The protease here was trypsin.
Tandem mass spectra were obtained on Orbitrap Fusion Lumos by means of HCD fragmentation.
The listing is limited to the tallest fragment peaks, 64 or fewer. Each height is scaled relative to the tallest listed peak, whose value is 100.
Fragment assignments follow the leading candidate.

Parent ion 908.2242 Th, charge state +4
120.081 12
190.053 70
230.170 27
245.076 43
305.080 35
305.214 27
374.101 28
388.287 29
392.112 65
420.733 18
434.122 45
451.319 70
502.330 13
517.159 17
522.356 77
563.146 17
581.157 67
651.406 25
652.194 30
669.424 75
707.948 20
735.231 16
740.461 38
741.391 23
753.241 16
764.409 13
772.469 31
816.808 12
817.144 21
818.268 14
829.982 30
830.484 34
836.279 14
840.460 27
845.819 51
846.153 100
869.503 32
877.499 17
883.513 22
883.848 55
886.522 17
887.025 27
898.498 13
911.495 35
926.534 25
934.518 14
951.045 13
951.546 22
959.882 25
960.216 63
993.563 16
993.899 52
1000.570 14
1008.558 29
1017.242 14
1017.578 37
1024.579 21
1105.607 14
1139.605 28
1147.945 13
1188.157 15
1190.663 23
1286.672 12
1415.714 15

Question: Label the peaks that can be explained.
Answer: {"F immonium": 120.081, "b1": 190.053, "internal DE": 245.076, "b2": 305.080, "cleaved tag": 305.214, "internal DEM(ox)-H2O": 374.101, "internal DEM(ox)": 392.112, "b3": 434.122, "y1": 451.319, "b4-CH4SO": 517.159, "y2": 522.356, "b4-H2O": 563.146, "b4": 581.157, "y6 2+": 651.406, "b5": 652.194, "y3": 669.424, "y7 2+": 707.948, "b6-H2O": 735.231, "y4": 740.461, "b6": 753.241, "internal SK(tmtpro)DE": 764.409, "y8 2+": 772.469, "y13 3+": 816.808, "y13 3+ isotope": 817.144, "y9 2+": 829.982, "y9 2+ isotope": 830.484, "b7-H2O": 836.279, "y14 3+": 845.819, "y14 3+ isotope": 846.153, "y5": 869.503, "y15 3+": 883.513, "y15 3+ isotope": 883.848, "y10 2+": 886.522, "y10 2+ isotope": 887.025, "y11 2+": 951.045, "y11 2+ isotope": 951.546, "y17 3+": 959.882, "y17 3+ isotope": 960.216, "y18 3+": 993.563, "y18 3+ isotope": 993.899, "y12 2+": 1008.558, "y19 3+": 1017.242, "y19 3+ isotope": 1017.578}

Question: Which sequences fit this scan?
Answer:
1. (ac)-M(ox)DEM(ox)ATTQISK(tmtpro)DELDELK(tmtpro)EAFAK(tmtpro), firm

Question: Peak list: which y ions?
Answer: y1, y2, y3, y4, y5, y6, y7, y8, y9, y10, y11, y12, y13, y14, y15, y17, y18 and y19.

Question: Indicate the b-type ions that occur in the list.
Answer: b1, b2, b3, b4, b5 and b6.

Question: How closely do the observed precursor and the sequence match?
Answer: The deviation from the calculated m/z of 908.2241 is +0.1 ppm.

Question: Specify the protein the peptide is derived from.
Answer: Plastin-3 (PLS3, P13797), residues 1 to 23.